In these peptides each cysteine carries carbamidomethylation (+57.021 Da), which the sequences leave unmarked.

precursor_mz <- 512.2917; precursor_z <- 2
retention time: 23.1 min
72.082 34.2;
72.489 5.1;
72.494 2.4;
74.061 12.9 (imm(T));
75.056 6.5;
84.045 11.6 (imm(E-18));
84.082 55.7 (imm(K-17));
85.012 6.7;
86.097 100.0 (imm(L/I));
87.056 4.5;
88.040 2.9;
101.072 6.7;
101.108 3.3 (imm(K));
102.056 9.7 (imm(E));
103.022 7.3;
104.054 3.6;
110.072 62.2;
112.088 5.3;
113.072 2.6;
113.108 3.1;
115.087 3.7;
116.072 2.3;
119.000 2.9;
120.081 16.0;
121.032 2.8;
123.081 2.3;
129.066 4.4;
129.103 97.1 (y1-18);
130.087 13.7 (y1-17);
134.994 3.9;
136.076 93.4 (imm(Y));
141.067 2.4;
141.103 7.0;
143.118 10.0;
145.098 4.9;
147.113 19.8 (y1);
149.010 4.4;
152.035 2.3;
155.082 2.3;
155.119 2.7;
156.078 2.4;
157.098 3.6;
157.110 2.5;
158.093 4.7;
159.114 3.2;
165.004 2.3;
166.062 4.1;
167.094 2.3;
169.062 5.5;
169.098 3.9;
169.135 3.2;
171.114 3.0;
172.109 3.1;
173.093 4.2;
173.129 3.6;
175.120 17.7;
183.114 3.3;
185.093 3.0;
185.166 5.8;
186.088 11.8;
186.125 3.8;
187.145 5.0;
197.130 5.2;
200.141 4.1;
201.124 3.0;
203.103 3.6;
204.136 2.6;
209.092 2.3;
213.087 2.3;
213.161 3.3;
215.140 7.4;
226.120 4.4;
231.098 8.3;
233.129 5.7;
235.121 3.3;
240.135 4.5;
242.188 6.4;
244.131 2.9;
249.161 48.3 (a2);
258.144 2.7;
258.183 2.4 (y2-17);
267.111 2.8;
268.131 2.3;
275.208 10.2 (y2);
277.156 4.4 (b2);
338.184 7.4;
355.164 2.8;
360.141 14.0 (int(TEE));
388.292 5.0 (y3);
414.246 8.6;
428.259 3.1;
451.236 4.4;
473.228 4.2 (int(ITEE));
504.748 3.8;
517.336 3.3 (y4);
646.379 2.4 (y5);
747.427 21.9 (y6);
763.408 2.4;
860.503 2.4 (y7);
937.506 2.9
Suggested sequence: YITEELKK (confidence 99%)
Modifications: none; Calculated monoisotopic mass: 1022.5648 Da; Error: +3.9 ppm; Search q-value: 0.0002; Order taken from the database: none

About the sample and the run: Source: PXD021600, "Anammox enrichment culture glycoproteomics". The study covers Candidatus Kuenenia stuttgartensis and Candidatus Brocadia sapporoensis. Sample conditions: material: enrichment culture biomass. Protease for the digest: trypsin. Setup: Q Exactive, HCD.